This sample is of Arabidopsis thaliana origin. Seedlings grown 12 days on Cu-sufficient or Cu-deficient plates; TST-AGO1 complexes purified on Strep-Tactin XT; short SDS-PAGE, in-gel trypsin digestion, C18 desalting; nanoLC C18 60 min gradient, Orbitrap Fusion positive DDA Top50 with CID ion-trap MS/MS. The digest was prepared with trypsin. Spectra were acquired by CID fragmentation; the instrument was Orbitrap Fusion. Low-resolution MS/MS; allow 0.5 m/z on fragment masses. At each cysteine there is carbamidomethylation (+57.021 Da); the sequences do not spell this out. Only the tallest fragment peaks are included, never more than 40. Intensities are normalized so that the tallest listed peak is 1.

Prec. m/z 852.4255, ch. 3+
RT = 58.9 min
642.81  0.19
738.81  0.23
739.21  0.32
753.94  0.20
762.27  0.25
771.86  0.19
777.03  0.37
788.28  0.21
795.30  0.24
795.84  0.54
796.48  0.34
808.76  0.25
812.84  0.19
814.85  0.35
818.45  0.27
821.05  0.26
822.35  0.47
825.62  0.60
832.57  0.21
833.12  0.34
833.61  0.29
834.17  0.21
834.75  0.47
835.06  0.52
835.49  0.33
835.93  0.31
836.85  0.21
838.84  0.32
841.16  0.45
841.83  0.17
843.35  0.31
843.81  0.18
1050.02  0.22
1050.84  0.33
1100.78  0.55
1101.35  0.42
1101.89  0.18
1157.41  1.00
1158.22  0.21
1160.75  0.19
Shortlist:
* NKLTGQSEGYGFIEFVSHSVAER (0.90)
Formula: C113H171N31O37
Theoretical neutral mass: 2554.2452 Da
Explained intensity: 23%
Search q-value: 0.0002
Observed mass: 2554.255 Da
Residues whose order the peaks leave open: N1-K2, G5-G9, G11-I13, E14-R23
Ion assignments: y13 2+ (739.21); b14-H2O 2+ (753.94); y21 3+ (771.86); y14 2+ (821.05); y19 2+ (1050.02); y20 2+ (1100.78); y21 2+ (1157.41); y10 (1160.75)